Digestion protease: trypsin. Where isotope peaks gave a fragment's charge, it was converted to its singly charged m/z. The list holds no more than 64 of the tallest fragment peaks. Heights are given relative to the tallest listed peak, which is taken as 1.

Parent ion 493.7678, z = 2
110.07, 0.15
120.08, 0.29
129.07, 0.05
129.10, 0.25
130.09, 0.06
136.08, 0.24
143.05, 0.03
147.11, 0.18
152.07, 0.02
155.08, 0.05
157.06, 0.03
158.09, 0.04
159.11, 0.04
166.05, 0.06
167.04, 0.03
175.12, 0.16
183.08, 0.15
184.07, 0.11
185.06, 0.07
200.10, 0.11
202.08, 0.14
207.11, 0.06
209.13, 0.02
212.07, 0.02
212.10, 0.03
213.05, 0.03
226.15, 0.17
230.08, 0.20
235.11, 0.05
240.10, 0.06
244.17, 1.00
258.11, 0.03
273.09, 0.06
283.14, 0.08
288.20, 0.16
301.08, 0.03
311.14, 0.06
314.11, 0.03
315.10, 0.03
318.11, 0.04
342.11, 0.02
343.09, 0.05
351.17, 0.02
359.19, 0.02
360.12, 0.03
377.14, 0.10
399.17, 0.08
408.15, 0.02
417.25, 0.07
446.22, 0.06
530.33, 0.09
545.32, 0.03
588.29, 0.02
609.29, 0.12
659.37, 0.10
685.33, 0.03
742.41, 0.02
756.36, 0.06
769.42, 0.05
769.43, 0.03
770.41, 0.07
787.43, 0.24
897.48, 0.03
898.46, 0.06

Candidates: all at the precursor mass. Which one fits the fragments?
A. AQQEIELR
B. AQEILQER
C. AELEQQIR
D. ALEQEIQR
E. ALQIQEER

A fits best. Counting the matched b and y ions gives 7 for A, 3 for B, 2 for C, 1 for D and 1 for E.

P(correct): 0.99
Fragment annotation:
| m/z | ion |
|---|---|
| 158.09 | y1-NH3 |
| 175.12 | y1 |
| 183.08 | b2-NH3 |
| 200.10 | b2 |
| 288.20 | y2 |
| 311.14 | b3-NH3 |
| 417.25 | y3 |
| 530.33 | y4 |
| 659.37 | y5 |
| 769.42 | y6-H2O |
| 770.41 | y6-NH3 |
| 787.43 | y6 |
| 897.48 | y7-H2O |
| 898.46 | y7-NH3 |